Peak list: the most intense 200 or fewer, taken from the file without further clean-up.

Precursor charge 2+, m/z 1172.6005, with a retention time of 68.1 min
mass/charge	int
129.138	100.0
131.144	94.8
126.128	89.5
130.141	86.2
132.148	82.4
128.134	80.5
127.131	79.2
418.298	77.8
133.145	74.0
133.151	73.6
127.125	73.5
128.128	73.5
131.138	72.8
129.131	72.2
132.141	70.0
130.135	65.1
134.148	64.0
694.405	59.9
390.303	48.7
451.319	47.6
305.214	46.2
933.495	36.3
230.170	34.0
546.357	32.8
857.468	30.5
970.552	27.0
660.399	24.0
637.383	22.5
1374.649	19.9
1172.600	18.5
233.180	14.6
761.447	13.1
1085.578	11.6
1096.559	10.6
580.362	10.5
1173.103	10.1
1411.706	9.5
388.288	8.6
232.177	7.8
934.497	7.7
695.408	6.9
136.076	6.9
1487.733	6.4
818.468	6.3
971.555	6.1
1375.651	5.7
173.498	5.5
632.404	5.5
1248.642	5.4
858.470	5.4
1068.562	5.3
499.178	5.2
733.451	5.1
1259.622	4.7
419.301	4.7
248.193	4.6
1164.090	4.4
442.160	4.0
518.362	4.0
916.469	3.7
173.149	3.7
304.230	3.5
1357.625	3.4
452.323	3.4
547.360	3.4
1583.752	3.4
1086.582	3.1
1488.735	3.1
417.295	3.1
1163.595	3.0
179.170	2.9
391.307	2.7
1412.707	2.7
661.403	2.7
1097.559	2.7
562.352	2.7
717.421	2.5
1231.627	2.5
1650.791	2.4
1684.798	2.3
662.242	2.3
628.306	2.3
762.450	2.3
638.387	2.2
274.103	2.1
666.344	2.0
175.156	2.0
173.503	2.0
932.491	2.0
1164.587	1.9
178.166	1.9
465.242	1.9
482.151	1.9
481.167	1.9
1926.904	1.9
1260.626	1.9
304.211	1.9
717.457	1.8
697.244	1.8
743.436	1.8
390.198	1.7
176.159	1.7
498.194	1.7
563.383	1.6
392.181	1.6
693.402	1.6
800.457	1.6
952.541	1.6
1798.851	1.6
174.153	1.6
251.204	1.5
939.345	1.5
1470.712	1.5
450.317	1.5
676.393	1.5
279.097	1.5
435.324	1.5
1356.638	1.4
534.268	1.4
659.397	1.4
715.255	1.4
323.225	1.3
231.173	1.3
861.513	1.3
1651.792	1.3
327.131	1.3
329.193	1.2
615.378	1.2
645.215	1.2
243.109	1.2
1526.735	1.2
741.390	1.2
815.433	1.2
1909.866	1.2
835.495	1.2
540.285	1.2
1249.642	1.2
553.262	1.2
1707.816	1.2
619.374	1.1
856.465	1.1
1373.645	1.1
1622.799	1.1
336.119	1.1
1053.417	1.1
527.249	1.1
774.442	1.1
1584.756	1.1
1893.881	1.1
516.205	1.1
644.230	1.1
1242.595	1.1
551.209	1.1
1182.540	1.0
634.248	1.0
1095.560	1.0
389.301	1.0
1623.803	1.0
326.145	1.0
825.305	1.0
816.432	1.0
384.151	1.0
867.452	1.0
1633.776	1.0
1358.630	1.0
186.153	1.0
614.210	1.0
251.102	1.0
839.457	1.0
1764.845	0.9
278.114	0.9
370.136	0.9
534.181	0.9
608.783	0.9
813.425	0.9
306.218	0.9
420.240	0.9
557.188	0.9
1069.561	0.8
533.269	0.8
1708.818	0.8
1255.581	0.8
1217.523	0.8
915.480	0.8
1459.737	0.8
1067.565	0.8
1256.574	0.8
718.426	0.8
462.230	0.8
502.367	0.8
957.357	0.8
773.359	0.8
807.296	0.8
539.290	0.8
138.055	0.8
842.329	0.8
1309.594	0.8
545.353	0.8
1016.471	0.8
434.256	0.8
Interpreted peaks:
m/z 126.128: reporter ion
m/z 127.125: reporter ion
m/z 127.131: reporter ion
m/z 128.128: reporter ion
m/z 128.134: reporter ion
m/z 129.131: reporter ion
m/z 129.138: reporter ion
m/z 130.135: reporter ion
m/z 130.141: reporter ion
m/z 131.138: reporter ion
m/z 131.144: reporter ion
m/z 132.141: reporter ion
m/z 132.148: reporter ion
m/z 133.145: reporter ion
m/z 133.151: reporter ion
m/z 134.148: reporter ion
m/z 136.076: Y immonium
m/z 243.109: int(QN)
m/z 251.102: int(DY-CO)
m/z 274.103: int(TGD)
m/z 278.114: int(YGG)
m/z 279.097: int(DY)
m/z 305.214: tag ion
m/z 306.218: tag ion M+1
m/z 327.131: int(YY)
m/z 336.119: int(GDY)
m/z 390.303: a1
m/z 391.307: a1 M+1
m/z 392.181: int(YDL)
m/z 418.298: b1
m/z 419.301: b1 M+1
m/z 442.160: int(DYY)
m/z 451.319: y1
m/z 452.323: y1 M+1
m/z 499.178: int(GDYY)
m/z 518.362: a2
m/z 546.357: b2
m/z 547.360: b2 M+1
m/z 557.188: int(DYYD)
m/z 562.352: y2-H2O
m/z 580.362: y2
m/z 619.374: y3-H2O
m/z 632.404: a3
m/z 637.383: y3
m/z 638.387: y3 M+1
m/z 660.399: b3
m/z 661.403: b3 M+1
m/z 676.393: y4-H2O
m/z 694.405: y4
m/z 695.408: y4 M+1
m/z 733.451: a4
m/z 743.436: b4-H2O
m/z 761.447: b4
m/z 762.450: b4 M+1
m/z 800.457: b5-H2O
m/z 818.468: b5
m/z 839.457: y5-H2O
m/z 857.468: y5
m/z 858.470: y5 M+1
m/z 915.480: b6-H2O
m/z 916.469: b6-NH3
m/z 933.495: b6
m/z 934.497: b6 M+1
m/z 952.541: y6-H2O
m/z 970.552: y6
m/z 971.555: y6 M+1
m/z 1067.565: y7-H2O
m/z 1068.562: a7
m/z 1069.561: a7 M+1
m/z 1085.578: y7
m/z 1086.582: y7 M+1
m/z 1096.559: b7
m/z 1097.559: b7 M+1
m/z 1163.595: parent-H2O^2
m/z 1164.090: parent-H2O^2 M+1
m/z 1164.587: parent-H2O^2 M+2
m/z 1172.600: parent^2
m/z 1173.103: parent^2 M+1
m/z 1231.627: a8
m/z 1242.595: b8-NH3
m/z 1248.642: y8
m/z 1249.642: y8 M+1
m/z 1259.622: b8
m/z 1260.626: b8 M+1
m/z 1356.638: b9-H2O
m/z 1357.625: b9-NH3
m/z 1358.630: b9-NH3 M+1
m/z 1374.649: b9
m/z 1375.651: b9 M+1
m/z 1411.706: y9
m/z 1412.707: y9 M+1
m/z 1459.737: a10
m/z 1470.712: b10-NH3
m/z 1487.733: b10
m/z 1488.735: b10 M+1
m/z 1526.735: y10
m/z 1583.752: y11
m/z 1584.756: y11 M+1
m/z 1622.799: a11
m/z 1623.803: a11 M+1
m/z 1633.776: b11-NH3
m/z 1650.791: b11
m/z 1651.792: b11 M+1
m/z 1684.798: y12
m/z 1707.816: b12
m/z 1708.818: b12 M+1
m/z 1764.845: b13
m/z 1798.851: y13
m/z 1893.881: b14
m/z 1909.866: y14-NH3
m/z 1926.904: y14
Sequence: (+304.21)-IQNTGDYYDLYGGEK(+304.21)
Confidence in the match: secure
Modifications: a TMTpro tag on the N-terminus and a TMTpro tag on K15 | Formula: C93[13C]14H160N20[15N]4O34 | Theoretical neutral mass: 2343.1880 Da | Precursor error: -0.7 ppm | Matched intensity: 91% | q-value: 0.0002 | Protein: Tyrosine-protein phosphatase non-receptor type 11 (Ptpn11, P41499) | Neutral mass: 2343.186 Da

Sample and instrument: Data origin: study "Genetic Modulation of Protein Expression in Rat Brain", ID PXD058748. The material is from Rattus norvegicus. Experimental condition: material: whole brain. The proteins underwent trypsin digestion. Acquisition: HCD on Orbitrap Fusion.